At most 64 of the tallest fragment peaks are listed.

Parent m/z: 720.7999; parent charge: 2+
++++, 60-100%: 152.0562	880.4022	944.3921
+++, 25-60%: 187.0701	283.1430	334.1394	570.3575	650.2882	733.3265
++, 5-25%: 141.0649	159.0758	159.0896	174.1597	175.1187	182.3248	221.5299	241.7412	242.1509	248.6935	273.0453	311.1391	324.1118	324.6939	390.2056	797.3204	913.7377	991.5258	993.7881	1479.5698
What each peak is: y(1) at 175.1187 | y(3) at 390.2056 | y(5) at 650.2882 | y(6) at 797.3204 | y(7) at 944.3921 | b(2) at 187.0701 | b(3) at 334.1394 | y(6)-64 at 733.3265 | a(2) at 159.0758
Peptide: GEFYFM[Oxidation]EMNTR
Confidence: fairly high
Other possibilities: none close
Formula: C63H89N15O20S2; Error: +0.2 ppm; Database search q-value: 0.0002; Precursor neutral mass: 1439.585 Da; Stretches of unproven order: G1-E2, E7-M8, N9-T10

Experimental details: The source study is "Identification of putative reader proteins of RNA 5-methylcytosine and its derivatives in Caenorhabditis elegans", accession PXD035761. Sample organism: Caenorhabditis elegans. Proteins were proteolysed with trypsin. Data were collected on Q Exactive. Multiply charged fragments may be listed at their singly charged m/z, since the data were charge-deconvoluted.